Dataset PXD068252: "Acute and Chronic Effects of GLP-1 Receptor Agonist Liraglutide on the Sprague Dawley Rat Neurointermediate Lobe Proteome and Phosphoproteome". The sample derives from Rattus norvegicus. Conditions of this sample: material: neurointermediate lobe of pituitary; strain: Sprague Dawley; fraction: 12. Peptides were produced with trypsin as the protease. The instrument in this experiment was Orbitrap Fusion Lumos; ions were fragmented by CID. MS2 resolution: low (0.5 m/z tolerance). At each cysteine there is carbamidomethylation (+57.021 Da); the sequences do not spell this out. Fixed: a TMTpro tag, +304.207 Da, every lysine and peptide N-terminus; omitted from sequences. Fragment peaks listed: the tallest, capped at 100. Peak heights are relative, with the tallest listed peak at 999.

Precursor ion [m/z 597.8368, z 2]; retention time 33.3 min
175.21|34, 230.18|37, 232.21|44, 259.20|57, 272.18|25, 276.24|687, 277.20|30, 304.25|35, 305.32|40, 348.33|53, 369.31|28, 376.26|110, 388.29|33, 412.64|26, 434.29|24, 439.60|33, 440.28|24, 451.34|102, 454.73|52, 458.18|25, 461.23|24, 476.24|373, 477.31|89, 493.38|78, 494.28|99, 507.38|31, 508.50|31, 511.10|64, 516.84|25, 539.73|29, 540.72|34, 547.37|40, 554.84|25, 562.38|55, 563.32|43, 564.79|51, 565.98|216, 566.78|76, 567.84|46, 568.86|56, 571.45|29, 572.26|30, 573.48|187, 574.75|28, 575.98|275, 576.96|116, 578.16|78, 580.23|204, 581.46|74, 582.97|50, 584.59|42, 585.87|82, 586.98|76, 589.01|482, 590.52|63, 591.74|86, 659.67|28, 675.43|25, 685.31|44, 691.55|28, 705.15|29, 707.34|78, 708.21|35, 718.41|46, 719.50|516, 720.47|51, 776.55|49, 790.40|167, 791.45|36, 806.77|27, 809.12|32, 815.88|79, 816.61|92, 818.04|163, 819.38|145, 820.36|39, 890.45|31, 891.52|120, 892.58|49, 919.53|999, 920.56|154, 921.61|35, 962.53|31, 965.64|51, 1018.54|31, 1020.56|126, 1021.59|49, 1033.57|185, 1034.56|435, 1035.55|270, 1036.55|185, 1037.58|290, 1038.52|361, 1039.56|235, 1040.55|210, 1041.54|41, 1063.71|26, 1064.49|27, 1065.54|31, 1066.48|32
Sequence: ATLEAETR, confident, 98%
PTMs: only the fixed ones
Precursor error: +1.2 ppm
Explained intensity: 41%
Bonds covered: 7 of 7
From protein: Desmoplakin (Dsp, F1LMV6)
Protein positions: 1848-1855
Taxon: Rattus norvegicus
Fragment ions: 175.21: y1 | 276.24: y2 | 476.24: y4 | 718.41: y6 | 819.38: y7 | 376.26: b1 | 477.31: b2 | 590.52: b3 | 719.50: b4 | 790.40: b5 | 919.53: b6 | 1020.56: b7 | 348.33: a1 | 562.38: a3 | 891.52: a6 | 589.01: p-H2O^2+ | 720.47: b4 M+1 | 791.45: b5 M+1 | 820.36: y7 M+1 | 920.56: b6 M+1 | 1021.59: b7 M+1